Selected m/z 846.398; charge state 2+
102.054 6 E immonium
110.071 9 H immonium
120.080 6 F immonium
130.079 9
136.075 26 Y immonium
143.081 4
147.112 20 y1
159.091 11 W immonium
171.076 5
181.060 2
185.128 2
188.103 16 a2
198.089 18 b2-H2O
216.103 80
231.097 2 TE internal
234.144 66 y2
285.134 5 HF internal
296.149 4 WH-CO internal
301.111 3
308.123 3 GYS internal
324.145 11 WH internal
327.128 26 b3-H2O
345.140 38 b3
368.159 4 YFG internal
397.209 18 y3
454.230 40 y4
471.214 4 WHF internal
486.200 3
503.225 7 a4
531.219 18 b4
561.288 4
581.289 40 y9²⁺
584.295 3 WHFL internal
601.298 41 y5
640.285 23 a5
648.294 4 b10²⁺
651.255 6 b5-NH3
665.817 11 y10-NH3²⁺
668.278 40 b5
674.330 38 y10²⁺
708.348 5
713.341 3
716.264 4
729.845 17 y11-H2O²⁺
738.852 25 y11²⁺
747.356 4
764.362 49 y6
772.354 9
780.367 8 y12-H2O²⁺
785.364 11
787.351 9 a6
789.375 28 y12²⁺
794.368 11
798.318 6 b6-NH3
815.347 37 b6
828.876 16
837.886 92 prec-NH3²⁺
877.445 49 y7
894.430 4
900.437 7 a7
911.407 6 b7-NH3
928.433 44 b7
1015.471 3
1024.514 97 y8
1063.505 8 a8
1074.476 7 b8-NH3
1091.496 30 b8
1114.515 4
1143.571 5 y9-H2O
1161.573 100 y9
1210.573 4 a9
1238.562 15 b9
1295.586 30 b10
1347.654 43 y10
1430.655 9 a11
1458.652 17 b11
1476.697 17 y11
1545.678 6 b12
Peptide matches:
1) NTEWHFLYFGYSK: possible
2) NTEWHFIYFGYSK: possible
Neutral mass: 1690.781 Da

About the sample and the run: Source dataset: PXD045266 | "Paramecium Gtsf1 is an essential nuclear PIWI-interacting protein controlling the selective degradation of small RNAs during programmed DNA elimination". Species of origin: Paramecium triaurelia. The study asks how germline-specific scnRNAs are selected during programmed DNA elimination in Paramecium and identifies Gtsf1 as a Ptiwi09 partner. For the proteomics, 3xFLAG-Ptiwi09-expressing cells and non-transformed control cells near the onset of autogamy were used for anti-FLAG immunoprecipitation. Co-purified proteins were compared by label-free MS: four Ptiwi09 IP replicates against two control IP replicates. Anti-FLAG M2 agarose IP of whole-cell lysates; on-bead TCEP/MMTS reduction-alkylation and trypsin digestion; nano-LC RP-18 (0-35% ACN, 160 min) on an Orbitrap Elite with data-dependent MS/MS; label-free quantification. Experimental condition: strain: 51; material: whole cells; time: about 1.5 h before onset of autogamy; extract: anti-FLAG immunoprecipitation. Protease for the digest: trypsin. Instrument = LTQ Orbitrap Elite.